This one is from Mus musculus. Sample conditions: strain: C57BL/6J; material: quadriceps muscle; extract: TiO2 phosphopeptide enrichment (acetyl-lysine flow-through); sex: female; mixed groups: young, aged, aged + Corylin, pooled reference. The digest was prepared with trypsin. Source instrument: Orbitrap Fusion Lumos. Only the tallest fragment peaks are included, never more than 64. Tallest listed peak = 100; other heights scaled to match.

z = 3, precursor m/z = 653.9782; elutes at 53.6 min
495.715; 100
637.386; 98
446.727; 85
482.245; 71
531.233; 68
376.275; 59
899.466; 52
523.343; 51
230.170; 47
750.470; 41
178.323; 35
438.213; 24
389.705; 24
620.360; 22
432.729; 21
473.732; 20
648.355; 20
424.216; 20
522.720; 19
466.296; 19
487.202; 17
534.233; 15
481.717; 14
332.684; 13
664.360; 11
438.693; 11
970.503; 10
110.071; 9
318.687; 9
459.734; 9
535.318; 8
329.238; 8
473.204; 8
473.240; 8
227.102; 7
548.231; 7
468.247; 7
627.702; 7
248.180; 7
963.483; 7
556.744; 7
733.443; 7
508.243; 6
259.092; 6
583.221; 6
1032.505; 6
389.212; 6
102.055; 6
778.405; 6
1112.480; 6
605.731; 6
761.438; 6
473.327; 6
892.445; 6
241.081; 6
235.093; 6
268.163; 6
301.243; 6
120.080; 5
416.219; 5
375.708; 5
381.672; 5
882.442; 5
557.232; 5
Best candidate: (+229.16)-VHS(+79.97)ENNAC(+45.99)INFK(+229.16) - firm, 99%
Mods: a TMT 6/10/11-plex tag on the N-terminus, phosphorylation on S3, methylthio (MMTS) blocking on C8 and a TMT 6/10/11-plex tag on K12 | Molecular formula: C75[13C]8H133N20[15N]2O26PS2 | Theoretical neutral mass: 1958.9149 Da | Error: -1.1 ppm | Intensity explained: 75% | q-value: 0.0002 | Protein: Cyclin-dependent kinase 14 (Cdk14, O35495) | Protein's organism: Mus musculus | Precursor neutral mass: 1958.913 Da
Assigned peaks:
495.715; 100 b6²⁺
637.386; 98 y3
446.727; 85 b6-H3PO4²⁺
482.245; 71 b7-H3PO4²⁺
531.233; 68 b7²⁺
376.275; 59 y1
899.466; 52 y5
523.343; 51 y2
230.170; 47 intact tag
750.470; 41 y4
178.323; 35 n/a
438.213; 24 n/a
389.705; 24 b5-H3PO4²⁺
620.360; 22 y3-NH3
432.729; 21 n/a
473.732; 20 n/a
648.355; 20 n/a
424.216; 20 n/a
522.720; 19 b7-NH3²⁺
466.296; 19 b2
487.202; 17 b6-NH3²⁺
534.233; 15 n/a
481.717; 14 n/a
332.684; 13 b4-H3PO4²⁺
664.360; 11 b4-H3PO4
438.693; 11 b5²⁺
970.503; 10 y6
110.071; 9 imm H
318.687; 9 n/a
459.734; 9 n/a
535.318; 8 b3-H3PO4
329.238; 8 b1
473.204; 8 n/a
473.240; 8 n/a
227.102; 7 n/a
548.231; 7 n/a
468.247; 7 n/a
627.702; 7 n/a
248.180; 7 n/a
963.483; 7 b7-H3PO4
556.744; 7 b8-H3PO4²⁺
733.443; 7 y4-NH3
508.243; 6 n/a
259.092; 6 n/a
583.221; 6 n/a
1032.505; 6 n/a
389.212; 6 n/a
102.055; 6 imm E
778.405; 6 b5-H3PO4
1112.480; 6 b8-H3PO4
605.731; 6 b8²⁺
761.438; 6 n/a
473.327; 6 n/a
892.445; 6 b6-H3PO4
241.081; 6 n/a
235.093; 6 n/a
268.163; 6 b3-H3PO4²⁺
301.243; 6 a1
120.080; 5 imm F
416.219; 5 n/a
375.708; 5 n/a
381.672; 5 b4²⁺
882.442; 5 y5-NH3
557.232; 5 n/a